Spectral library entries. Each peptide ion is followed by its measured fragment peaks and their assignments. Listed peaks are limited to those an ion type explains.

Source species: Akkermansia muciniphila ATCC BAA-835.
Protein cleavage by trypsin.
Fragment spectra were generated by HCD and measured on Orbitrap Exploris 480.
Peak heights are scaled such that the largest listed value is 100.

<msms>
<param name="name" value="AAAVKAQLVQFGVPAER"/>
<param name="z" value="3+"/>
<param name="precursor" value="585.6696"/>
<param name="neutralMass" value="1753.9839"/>
<mz>101.071 115.087 120.081 143.082 175.119 214.119 443.233 472.252 571.319 628.343 640.377 753.463 775.411 852.530 886.443 903.470</mz>
<relInt>20 21 51 21 32 14 19 100 26 87 31 59 86 26 22 60</relInt>
<label>"immonium Q" "a2" "immonium F" "b2" "y1" "b3" "y8-18^2+" "y4" "y5" "y6" "b7" "b8" "y7" "b9" "y8-17" "y8"</label>
</msms>
How sure: near certain, 99%

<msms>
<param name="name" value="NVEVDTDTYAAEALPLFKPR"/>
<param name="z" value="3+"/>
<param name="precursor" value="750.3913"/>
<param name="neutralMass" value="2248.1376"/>
<mz>102.055 120.081 136.076 175.118 186.124 214.119 272.173 343.160 757.475 870.563 904.467 941.606 954.002 1018.525 1141.677 1212.709 1375.781</mz>
<relInt>20 59 39 15 100 39 16 22 80 16 24 21 14 26 32 28 13</relInt>
<label>"immonium E" "immonium F" "immonium Y" "y1" "a2" "b2" "y2" "b3" "y6" "y7" "y16^2+" "y8" "y17^2+" "y18^2+" "y10" "y11" "y12"</label>
</msms>
How sure: near certain, 99%